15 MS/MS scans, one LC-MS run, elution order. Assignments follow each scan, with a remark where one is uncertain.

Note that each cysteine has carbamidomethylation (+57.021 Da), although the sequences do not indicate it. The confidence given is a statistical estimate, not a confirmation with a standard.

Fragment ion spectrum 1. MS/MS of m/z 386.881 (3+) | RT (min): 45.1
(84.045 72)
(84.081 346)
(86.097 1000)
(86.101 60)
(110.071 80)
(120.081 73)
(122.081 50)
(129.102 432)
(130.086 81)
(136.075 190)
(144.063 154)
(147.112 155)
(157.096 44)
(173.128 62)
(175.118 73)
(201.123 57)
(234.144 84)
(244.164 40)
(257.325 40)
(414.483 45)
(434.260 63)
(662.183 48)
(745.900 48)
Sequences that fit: unknown

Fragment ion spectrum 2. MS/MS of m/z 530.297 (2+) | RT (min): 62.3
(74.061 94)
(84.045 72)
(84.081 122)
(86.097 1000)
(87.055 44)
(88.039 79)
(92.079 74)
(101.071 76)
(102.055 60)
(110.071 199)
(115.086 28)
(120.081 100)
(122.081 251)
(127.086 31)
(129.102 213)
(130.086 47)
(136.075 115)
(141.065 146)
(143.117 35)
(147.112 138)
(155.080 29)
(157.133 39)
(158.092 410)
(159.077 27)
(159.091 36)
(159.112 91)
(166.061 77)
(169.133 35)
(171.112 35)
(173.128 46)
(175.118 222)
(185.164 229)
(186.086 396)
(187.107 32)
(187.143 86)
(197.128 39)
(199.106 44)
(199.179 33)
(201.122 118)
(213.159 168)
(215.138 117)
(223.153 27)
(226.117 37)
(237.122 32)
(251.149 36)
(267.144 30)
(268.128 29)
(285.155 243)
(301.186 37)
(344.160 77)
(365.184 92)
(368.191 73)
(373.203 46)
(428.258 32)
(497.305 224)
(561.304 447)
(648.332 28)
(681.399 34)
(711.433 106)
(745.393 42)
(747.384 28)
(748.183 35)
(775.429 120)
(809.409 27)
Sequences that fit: none found

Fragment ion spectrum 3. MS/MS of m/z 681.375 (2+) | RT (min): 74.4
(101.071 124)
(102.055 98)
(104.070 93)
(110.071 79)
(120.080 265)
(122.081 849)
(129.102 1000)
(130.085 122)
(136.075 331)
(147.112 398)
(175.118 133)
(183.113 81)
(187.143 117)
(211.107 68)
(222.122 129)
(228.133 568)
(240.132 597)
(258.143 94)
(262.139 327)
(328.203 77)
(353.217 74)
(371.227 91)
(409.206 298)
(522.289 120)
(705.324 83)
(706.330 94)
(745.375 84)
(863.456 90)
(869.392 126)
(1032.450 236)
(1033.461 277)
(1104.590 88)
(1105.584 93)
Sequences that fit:
  EKLQNQVLFDK (99%)
Peaks accounted for: {"y(1)+": 147.112, "y(2)+": 262.139, "y(3)+": 409.206, "y(4)+": 522.289, "y(7)+": 863.456, "y(9)+": 1104.590, "b(2)+": 258.143, "b(3)+": 371.227, "y(1)-H2O+": 129.102, "y(1)-NH3+": 130.085, "b(2)-H2O+": 240.132, "b(3)-H2O+": 353.217, "a(1)+": 102.055, "Imm-Q": 101.071, "Imm-F": 120.080, "y(9)+ M+1": 1105.584}

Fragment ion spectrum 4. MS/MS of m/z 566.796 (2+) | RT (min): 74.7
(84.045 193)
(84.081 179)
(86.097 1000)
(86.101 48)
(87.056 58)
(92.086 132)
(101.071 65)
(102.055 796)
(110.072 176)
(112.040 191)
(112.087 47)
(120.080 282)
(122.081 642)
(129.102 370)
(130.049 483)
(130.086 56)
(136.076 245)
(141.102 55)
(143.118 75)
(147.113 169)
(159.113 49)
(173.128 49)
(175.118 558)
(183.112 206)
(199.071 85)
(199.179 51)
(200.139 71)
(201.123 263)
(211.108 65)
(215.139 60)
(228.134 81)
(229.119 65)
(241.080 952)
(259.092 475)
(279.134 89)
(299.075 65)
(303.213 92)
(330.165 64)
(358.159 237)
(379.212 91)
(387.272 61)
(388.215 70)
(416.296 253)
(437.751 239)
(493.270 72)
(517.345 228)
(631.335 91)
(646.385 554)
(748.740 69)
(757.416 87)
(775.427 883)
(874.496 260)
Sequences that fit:
  EEVEELTRK (90%)
Peaks accounted for: {"y(1)+": 147.113, "y(2)+": 303.213, "y(4)+": 517.345, "y(5)+": 646.385, "y(6)+": 775.427, "y(6)++": 388.215, "y(7)+": 874.496, "y(7)++": 437.751, "b(2)+": 259.092, "b(3)+": 358.159, "y(1)-H2O+": 129.102, "y(1)-NH3+": 130.086, "y(6)-H2O+": 757.416, "y(6)-H2O++": 379.212, "y(8)-H2O++": 493.270, "b(2)-H2O+": 241.080, "a(1)+": 102.055, "a(3)+": 330.165, "EV-CO internal": 201.123, "EV-H2O internal": 211.108, "LT internal": 215.139, "EV internal": 229.119, "Imm-E-H2O": 84.045, "Imm-K-NH3": 84.081, "Imm-L/I": 86.097, "Imm-R-NH3": 112.087}

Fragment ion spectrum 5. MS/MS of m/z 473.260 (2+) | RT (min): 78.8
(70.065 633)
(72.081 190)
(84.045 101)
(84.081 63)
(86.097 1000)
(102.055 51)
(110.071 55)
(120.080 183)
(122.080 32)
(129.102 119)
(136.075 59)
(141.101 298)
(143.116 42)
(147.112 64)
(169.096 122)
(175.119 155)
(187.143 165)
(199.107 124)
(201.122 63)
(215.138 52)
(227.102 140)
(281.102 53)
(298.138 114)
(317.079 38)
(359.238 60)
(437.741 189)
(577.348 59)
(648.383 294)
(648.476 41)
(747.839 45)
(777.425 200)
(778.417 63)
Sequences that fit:
  APEAAFLAR (90%)
Peaks accounted for: {"y(1)+": 175.119, "y(3)+": 359.238, "y(5)+": 577.348, "y(6)+": 648.383, "y(7)+": 777.425, "y(8)++": 437.741, "b(2)+": 169.096, "b(3)+": 298.138, "a(2)+": 141.101, "PE-CO internal": 199.107, "PE internal": 227.102, "Imm-P": 70.065, "Imm-E-H2O": 84.045, "Imm-L/I": 86.097, "Imm-E": 102.055, "Imm-F": 120.080}

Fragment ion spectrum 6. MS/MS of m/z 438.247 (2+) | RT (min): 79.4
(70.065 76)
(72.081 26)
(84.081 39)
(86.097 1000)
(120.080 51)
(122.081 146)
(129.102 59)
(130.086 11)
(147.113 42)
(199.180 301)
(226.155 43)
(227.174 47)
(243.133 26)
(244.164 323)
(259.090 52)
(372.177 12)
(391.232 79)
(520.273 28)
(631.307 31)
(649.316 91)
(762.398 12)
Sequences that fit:
  LLEEFPK (50%)
  ILEEFPK (50%)
Peaks accounted for, taking the likeliest candidate: {"y(1)+": 147.113, "y(2)+": 244.164, "y(3)+": 391.232, "y(4)+": 520.273, "y(5)+": 649.316, "y(6)+": 762.398, "b(2)+": 227.174, "y(1)-H2O+": 129.102, "y(1)-NH3+": 130.086, "y(2)-H2O+": 226.155, "y(5)-H2O+": 631.307, "a(2)+": 199.180, "LE internal": 243.133, "EE internal": 259.090, "LEE internal": 372.177, "Imm-P": 70.065, "Imm-K-NH3": 84.081, "Imm-L/I": 86.097, "Imm-F": 120.080}

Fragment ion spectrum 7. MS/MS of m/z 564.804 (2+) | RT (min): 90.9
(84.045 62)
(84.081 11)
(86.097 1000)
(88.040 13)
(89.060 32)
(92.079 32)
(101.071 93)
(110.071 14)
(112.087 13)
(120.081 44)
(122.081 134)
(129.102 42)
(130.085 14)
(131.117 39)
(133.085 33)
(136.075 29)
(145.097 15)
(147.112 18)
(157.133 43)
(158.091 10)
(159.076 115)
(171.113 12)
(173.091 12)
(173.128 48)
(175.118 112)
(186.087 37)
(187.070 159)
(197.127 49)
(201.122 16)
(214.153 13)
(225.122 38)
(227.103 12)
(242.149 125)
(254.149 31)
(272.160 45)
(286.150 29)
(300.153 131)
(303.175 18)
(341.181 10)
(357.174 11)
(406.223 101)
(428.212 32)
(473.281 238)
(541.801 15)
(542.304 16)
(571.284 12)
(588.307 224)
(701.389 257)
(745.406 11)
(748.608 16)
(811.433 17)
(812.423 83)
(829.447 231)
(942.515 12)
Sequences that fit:
  ADLQVAVEQR (75%)
Peaks accounted for: {"y(1)+": 175.118, "y(2)+": 303.175, "y(6)+": 701.389, "y(7)+": 829.447, "b(2)+": 187.070, "b(3)+": 300.153, "b(4)+": 428.212, "y(1)-NH3+": 158.091, "y(2)-NH3+": 286.150, "y(7)-H2O+": 811.433, "y(7)-NH3+": 812.423, "y(7)-H2O++": 406.223, "a(2)+": 159.076, "a(3)+": 272.160, "VA internal": 171.113, "LQ-CO internal": 214.153, "LQ internal": 242.149, "DLQ internal": 357.174, "Imm-E-H2O": 84.045, "Imm-L/I": 86.097, "Imm-D": 88.040, "Imm-Q": 101.071, "Imm-R-NH3": 112.087}

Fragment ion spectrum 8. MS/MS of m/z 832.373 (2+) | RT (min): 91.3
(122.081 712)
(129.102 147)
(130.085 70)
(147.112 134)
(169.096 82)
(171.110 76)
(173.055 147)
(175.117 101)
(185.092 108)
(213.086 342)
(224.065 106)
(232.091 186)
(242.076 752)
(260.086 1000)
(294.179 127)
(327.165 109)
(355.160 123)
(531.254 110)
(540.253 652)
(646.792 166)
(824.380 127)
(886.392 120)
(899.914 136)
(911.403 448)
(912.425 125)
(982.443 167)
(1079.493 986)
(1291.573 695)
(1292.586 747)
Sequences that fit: no peptide assigned

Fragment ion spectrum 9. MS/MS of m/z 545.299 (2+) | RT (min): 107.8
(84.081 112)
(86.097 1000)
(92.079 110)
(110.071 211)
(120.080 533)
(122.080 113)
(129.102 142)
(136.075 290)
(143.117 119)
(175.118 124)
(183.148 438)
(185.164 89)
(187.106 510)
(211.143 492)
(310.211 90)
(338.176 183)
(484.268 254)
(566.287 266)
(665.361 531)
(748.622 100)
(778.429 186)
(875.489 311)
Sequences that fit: no confident match

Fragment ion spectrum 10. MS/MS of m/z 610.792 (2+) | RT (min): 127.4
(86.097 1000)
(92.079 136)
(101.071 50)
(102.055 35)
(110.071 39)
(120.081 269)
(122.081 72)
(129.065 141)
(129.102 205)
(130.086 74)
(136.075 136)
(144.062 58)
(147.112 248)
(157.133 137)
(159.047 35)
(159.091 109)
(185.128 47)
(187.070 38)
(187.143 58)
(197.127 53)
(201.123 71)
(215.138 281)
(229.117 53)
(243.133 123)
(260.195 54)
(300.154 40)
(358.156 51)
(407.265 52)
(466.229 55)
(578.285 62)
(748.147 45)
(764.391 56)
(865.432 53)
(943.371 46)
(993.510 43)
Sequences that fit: no peptide assigned

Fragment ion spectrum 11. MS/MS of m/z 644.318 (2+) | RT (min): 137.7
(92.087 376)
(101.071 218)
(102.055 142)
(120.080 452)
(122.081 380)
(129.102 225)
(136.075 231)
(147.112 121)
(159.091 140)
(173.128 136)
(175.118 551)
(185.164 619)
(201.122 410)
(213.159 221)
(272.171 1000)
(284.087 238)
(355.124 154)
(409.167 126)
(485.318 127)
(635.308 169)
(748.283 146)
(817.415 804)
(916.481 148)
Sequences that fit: unidentified

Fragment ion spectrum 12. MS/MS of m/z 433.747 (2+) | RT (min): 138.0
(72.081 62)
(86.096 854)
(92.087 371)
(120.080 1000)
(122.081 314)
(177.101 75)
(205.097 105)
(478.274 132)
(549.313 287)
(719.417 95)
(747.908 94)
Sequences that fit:
  FGLAGVFR (90%)
Peaks accounted for: {"y(4)+": 478.274, "y(5)+": 549.313, "y(7)+": 719.417, "b(2)+": 205.097, "a(2)+": 177.101, "Imm-V": 72.081, "Imm-L/I": 86.096, "Imm-F": 120.080}

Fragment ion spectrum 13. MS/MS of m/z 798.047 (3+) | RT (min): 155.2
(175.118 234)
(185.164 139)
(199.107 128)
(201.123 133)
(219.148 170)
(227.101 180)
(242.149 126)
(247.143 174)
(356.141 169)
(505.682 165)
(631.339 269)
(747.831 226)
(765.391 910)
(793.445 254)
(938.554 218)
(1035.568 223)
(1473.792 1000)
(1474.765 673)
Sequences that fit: unidentified

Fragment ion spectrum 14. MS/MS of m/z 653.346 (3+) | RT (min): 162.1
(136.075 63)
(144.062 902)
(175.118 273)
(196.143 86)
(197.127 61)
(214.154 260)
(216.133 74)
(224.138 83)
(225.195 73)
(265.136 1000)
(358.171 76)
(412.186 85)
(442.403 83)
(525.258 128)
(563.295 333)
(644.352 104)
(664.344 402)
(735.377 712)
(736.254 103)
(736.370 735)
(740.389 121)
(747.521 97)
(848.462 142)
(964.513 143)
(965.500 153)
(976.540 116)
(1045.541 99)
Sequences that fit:
  SKPQDAIIEQIATGSMLR (90%)
Peaks accounted for: {"y(1)+": 175.118, "y(5)+": 563.295, "y(6)+": 664.344, "y(7)+": 735.377, "y(8)+": 848.462, "b(2)+": 216.133, "b(7)+": 740.389, "b(9)-H2O+": 964.513, "b(9)-NH3+": 965.500}

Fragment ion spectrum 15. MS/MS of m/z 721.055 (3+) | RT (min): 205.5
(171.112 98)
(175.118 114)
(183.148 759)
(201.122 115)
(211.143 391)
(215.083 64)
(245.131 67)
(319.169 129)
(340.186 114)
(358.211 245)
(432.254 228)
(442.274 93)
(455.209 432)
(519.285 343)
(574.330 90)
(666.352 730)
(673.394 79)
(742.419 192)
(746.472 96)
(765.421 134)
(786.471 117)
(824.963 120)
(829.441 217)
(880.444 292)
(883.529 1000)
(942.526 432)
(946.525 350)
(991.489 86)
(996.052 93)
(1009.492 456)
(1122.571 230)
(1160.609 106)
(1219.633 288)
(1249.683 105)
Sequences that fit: unassigned

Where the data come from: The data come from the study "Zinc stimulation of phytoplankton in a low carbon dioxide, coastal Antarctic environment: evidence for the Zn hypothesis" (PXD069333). Sample details: organism: marine phytoplankton community (marine metagenome); material: seawater particulate biomass on GFF filter; setting: coastal Antarctic surface ocean, shipboard incubation. Protein digestion was performed with trypsin. The data come from Orbitrap Fusion.